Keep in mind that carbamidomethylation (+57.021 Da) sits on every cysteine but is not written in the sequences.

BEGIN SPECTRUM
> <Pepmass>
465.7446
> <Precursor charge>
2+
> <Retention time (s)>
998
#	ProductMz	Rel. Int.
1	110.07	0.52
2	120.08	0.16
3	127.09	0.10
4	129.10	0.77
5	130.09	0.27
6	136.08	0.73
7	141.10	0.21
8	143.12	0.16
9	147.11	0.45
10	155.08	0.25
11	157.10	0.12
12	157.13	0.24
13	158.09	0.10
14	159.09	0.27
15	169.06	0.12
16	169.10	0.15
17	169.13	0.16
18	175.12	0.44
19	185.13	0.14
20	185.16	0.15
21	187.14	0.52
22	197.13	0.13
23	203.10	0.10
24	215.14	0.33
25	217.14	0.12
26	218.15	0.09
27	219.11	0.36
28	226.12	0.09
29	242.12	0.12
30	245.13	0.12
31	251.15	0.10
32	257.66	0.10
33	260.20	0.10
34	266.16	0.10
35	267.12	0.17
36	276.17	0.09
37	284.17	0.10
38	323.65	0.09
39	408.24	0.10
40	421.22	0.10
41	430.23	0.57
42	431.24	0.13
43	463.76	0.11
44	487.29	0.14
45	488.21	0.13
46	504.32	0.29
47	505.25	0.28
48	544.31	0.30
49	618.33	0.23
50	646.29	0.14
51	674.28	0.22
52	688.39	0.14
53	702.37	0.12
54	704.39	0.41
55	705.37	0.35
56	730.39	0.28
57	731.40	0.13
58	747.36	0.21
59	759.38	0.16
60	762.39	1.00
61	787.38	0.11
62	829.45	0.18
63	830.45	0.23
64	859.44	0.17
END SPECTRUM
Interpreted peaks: [(141.10, "a2"), (158.09, "y1-17"), (169.10, "b2"), (175.12, "y1"), (226.12, "b3"), (242.12, "int PGS"), (421.22, "y8-18^2"), (430.23, "y8^2"), (505.25, "y4"), (618.33, "y5"), (705.37, "y6"), (762.39, "y7"), (859.44, "y8")]
Candidates, best first:
  APGSLCAVR: 99%
Theoretical neutral mass: 929.4753 Da; Share of listed intensity explained: 26%; Bonds covered: 6 of 8; Taxon: Bos taurus; Order not fixed by the main ion series: C6-V8

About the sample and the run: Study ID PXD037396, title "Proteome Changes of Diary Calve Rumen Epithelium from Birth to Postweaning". The biological material was derived from Bos taurus. Sample conditions: strain: Holstein; material: rumen epithelium. Enzyme: trypsin. Which instrument and fragmentation? Q Exactive HF and HCD.